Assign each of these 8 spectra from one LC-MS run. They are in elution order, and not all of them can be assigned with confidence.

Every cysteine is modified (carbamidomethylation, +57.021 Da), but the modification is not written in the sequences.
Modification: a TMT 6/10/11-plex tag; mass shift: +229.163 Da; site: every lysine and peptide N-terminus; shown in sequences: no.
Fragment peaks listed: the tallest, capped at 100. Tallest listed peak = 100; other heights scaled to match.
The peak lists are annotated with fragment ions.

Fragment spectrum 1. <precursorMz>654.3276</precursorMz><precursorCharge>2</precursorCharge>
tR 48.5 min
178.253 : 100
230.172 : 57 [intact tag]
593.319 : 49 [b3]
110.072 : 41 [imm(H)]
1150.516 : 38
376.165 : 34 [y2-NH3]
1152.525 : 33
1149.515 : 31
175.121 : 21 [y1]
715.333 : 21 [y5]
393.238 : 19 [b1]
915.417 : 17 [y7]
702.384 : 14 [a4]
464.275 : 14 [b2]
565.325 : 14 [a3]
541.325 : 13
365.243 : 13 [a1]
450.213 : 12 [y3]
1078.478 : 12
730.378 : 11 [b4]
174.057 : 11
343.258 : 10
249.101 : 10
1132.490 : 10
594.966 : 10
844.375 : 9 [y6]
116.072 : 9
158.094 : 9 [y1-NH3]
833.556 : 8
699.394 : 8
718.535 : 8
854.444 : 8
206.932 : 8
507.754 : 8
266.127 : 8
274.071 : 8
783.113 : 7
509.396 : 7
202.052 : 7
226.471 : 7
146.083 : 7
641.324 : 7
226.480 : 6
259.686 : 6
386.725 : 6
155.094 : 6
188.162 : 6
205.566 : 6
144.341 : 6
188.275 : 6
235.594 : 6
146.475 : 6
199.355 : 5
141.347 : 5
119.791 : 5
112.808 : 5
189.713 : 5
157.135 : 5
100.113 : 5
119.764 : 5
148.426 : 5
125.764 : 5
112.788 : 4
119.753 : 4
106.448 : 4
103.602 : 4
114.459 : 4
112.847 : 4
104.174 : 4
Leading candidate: YAEHQGW(+31.99)R 90%
Species: Desulfitobacterium hafniense; Order taken from the database: G6-W7

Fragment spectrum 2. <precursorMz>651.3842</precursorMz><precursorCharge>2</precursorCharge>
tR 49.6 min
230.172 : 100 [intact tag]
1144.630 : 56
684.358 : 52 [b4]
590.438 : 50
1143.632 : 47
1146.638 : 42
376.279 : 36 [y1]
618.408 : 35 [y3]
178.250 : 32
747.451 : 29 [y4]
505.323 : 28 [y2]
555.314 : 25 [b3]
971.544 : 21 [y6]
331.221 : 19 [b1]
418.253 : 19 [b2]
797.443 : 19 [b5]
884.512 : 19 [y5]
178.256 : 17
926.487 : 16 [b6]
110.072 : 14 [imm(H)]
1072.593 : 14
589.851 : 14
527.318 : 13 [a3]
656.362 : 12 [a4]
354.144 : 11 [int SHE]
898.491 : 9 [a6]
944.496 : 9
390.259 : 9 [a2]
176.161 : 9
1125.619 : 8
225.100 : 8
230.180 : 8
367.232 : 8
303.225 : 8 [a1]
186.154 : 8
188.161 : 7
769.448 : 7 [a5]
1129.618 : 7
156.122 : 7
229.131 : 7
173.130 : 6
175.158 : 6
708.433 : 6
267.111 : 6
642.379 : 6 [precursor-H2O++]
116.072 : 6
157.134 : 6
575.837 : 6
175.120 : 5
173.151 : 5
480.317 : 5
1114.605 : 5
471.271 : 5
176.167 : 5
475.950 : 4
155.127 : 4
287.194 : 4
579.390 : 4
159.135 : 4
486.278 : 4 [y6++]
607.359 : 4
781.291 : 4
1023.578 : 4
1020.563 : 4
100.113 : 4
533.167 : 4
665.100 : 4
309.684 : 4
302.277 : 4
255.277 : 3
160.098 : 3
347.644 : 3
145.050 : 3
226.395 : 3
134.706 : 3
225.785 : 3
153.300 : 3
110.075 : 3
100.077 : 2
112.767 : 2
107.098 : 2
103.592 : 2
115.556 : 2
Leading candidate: TSHEIQ(+0.98)K 99%
Species: Desulfitobacterium hafniense; Order taken from the database: none

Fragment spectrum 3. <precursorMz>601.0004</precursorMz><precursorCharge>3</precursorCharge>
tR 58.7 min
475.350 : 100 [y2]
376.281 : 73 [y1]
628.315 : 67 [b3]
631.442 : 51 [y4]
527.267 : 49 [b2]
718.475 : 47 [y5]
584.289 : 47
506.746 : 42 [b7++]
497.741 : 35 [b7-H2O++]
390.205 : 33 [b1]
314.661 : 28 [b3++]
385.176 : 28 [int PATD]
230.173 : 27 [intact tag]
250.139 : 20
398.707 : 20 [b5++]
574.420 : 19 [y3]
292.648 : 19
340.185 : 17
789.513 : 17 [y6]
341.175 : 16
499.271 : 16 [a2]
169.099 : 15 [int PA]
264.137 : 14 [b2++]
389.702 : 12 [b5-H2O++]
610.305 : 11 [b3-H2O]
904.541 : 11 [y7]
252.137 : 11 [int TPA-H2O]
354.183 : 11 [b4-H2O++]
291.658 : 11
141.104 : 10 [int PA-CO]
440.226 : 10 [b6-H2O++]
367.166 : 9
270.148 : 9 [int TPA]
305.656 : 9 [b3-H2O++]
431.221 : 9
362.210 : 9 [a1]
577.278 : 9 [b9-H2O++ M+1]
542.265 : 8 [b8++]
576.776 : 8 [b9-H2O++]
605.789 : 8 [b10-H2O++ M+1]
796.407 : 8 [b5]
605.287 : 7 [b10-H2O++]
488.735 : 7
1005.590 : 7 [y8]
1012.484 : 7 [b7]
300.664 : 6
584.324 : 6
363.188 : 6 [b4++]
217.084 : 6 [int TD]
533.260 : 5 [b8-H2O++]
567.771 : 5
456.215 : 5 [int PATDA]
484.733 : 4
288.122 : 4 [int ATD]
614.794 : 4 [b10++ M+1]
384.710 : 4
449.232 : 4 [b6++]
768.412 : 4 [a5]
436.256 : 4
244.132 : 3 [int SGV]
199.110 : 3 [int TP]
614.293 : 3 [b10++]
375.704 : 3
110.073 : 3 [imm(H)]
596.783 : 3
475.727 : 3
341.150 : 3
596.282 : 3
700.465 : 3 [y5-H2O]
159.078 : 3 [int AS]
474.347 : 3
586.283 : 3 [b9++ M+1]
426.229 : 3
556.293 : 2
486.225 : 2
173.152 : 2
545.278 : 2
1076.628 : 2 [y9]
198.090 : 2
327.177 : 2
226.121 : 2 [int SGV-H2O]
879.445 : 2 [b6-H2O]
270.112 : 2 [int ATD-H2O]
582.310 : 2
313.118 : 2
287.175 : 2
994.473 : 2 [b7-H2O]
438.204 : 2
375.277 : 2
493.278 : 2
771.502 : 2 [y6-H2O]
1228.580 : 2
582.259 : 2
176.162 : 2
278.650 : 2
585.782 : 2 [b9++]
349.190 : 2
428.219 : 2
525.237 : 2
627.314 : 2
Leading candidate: CHTPATDASGVVK 99%
Species: Desulfitobacterium hafniense; Order taken from the database: none

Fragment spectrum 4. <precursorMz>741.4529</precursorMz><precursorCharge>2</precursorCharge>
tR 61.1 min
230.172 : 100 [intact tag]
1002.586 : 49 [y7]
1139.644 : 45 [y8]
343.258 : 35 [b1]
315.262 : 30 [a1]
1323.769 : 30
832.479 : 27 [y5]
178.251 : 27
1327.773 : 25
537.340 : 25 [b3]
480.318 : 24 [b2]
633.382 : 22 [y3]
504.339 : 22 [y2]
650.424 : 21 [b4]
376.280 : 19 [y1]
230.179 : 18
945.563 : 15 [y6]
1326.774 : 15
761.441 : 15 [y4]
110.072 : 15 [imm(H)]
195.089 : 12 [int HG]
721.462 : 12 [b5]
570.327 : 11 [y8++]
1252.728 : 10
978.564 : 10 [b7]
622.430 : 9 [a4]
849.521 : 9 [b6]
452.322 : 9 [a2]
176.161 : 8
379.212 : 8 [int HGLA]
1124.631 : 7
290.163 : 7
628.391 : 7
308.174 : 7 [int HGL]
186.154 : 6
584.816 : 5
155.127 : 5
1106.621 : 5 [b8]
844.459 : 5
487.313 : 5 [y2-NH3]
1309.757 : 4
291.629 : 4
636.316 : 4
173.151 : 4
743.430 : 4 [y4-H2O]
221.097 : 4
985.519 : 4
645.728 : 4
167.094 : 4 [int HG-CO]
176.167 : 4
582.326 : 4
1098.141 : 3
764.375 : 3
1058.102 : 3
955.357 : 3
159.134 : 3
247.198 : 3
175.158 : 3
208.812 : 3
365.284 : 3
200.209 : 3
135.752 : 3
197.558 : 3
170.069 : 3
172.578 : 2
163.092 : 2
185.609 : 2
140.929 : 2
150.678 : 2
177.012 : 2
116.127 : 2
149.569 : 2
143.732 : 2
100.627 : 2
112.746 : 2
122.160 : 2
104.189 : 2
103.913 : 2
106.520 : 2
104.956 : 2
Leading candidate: IHGLAQEQK 99%
Species: Desulfitobacterium hafniense; Order taken from the database: none

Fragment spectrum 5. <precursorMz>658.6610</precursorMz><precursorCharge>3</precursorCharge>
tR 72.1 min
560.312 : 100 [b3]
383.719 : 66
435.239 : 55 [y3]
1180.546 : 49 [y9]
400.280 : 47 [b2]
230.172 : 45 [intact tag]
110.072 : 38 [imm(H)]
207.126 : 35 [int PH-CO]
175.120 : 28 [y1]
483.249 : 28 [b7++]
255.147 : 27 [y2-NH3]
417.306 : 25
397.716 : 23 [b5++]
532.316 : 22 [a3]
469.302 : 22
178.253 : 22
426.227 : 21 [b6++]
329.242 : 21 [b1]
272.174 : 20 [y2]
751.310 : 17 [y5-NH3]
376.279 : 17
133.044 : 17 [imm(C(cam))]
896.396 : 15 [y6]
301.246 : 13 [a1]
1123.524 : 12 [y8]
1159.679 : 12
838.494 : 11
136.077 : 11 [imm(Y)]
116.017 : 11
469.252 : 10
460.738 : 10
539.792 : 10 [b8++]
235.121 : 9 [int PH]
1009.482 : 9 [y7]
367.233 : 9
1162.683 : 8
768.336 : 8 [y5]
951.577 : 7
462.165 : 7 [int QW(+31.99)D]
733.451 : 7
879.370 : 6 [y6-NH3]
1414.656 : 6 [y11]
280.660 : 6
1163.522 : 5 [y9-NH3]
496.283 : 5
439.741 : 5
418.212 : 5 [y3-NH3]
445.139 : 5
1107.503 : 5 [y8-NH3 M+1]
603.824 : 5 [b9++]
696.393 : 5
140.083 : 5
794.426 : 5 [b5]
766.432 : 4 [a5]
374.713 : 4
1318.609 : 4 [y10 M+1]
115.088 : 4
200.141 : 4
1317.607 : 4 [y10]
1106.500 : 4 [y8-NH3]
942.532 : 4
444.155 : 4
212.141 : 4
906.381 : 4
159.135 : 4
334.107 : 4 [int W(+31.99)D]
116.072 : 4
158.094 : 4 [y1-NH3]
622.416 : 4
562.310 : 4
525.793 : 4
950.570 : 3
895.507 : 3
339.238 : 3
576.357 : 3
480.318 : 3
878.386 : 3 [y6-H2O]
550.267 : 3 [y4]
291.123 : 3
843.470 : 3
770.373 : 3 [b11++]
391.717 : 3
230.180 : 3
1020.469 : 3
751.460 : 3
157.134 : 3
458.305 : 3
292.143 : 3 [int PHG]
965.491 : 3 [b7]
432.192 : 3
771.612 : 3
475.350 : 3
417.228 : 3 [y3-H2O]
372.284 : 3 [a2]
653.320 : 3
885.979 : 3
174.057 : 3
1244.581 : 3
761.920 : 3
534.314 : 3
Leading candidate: VACPHGNIQW(+31.99)DYPR 90%
Species: Desulfitobacterium hafniense; Order taken from the database: none

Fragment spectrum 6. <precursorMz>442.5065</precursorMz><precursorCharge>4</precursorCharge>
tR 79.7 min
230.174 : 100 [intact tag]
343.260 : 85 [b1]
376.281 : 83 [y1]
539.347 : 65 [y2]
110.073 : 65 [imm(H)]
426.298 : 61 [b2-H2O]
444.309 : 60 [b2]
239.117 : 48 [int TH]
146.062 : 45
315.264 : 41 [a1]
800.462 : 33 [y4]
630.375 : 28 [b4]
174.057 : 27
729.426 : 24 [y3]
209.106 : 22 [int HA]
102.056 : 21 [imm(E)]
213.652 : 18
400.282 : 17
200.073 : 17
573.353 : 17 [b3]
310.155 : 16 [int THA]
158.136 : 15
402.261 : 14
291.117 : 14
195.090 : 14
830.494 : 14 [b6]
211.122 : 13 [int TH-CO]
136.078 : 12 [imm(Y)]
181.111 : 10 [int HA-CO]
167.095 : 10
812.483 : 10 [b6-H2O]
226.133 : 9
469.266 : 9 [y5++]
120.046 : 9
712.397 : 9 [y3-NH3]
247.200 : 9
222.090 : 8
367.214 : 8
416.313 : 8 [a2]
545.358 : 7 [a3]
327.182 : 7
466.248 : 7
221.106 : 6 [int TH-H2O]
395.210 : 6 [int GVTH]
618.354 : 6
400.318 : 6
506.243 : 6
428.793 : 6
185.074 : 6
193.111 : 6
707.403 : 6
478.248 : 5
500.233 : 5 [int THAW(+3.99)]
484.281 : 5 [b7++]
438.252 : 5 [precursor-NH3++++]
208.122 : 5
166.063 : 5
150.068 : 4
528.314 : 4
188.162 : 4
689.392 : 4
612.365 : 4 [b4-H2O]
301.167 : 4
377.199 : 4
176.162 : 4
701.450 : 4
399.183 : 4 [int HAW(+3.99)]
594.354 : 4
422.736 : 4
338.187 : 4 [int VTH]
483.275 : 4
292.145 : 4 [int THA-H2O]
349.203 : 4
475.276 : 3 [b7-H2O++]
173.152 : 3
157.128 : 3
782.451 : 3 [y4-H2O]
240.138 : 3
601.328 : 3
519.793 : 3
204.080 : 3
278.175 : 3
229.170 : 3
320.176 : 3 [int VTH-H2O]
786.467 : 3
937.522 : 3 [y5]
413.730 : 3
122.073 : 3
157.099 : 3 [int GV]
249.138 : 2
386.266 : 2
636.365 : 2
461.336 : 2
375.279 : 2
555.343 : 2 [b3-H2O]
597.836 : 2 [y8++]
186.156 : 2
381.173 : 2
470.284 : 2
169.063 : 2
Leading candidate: ITEGVTHAW(+3.99)YK 90%
Species: Desulfitobacterium hafniense; Order taken from the database: V5-T6

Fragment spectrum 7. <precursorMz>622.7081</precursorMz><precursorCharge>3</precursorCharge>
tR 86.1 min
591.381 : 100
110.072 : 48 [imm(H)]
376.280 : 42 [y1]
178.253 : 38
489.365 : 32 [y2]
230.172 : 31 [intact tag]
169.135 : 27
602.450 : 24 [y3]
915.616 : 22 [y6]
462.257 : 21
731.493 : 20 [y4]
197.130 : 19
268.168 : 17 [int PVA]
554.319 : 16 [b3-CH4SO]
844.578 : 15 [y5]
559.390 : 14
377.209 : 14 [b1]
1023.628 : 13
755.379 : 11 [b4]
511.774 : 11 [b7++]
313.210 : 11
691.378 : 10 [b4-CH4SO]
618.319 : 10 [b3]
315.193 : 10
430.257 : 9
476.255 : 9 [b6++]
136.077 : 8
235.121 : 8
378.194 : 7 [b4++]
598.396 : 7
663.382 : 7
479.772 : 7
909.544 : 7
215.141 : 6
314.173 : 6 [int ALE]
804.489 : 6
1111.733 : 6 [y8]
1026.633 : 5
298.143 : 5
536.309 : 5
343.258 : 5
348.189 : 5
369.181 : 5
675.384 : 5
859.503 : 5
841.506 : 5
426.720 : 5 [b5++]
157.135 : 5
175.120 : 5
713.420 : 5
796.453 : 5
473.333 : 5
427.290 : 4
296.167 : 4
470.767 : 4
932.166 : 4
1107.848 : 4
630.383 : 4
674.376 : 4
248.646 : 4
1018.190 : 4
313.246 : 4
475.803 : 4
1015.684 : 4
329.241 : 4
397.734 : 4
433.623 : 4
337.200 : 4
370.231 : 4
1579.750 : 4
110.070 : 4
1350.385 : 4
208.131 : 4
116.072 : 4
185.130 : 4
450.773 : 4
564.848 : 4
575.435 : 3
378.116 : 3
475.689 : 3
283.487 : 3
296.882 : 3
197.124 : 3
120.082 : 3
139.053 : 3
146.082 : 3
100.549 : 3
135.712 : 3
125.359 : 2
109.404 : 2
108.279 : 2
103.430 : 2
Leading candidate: M(+15.99)P(+15.99)QHPVALELIK 70%

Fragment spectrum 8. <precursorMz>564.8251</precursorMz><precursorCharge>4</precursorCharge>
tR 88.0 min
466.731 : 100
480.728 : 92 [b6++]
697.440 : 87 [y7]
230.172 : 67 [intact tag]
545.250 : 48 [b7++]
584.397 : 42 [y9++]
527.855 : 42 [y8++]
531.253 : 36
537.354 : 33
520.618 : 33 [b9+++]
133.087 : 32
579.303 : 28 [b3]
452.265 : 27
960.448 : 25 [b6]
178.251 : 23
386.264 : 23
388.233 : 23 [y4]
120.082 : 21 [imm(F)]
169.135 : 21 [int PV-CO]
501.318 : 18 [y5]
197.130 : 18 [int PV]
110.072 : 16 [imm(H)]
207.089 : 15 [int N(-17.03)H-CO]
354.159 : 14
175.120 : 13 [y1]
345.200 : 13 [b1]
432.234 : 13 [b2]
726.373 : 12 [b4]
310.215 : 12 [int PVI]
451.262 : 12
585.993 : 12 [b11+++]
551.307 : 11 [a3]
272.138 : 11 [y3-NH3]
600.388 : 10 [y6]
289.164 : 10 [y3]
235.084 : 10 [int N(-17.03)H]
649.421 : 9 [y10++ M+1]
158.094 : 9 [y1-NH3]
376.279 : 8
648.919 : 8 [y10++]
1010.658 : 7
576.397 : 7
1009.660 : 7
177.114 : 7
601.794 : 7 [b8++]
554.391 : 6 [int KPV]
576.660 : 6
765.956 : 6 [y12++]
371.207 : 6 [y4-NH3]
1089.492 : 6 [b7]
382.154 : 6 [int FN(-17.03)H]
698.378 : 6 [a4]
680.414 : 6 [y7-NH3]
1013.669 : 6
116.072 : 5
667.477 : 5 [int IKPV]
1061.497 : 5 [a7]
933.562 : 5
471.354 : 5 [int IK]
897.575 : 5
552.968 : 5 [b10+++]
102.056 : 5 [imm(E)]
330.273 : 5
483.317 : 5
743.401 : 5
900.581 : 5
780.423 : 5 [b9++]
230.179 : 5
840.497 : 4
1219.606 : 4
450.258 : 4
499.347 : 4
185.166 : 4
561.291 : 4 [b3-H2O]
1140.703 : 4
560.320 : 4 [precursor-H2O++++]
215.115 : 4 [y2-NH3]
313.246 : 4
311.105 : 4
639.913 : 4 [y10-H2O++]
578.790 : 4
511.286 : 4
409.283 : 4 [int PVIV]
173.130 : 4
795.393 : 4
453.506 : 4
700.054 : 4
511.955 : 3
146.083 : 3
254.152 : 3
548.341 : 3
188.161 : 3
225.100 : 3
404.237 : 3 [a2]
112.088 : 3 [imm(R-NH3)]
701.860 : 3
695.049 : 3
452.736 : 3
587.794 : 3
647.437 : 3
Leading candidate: DSFFN(-17.03)HEIKPVIVGGR 75%

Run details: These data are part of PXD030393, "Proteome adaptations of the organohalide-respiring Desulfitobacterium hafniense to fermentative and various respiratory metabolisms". The sample originates from Desulfitobacterium hafniense DCB-2. Sample conditions: strain: DCB-2; material: cells; extract: OFF-Gel peptide fraction; fraction: 09. Proteolysis was carried out with trypsin. Instrument and fragmentation method: Orbitrap Fusion Lumos, HCD.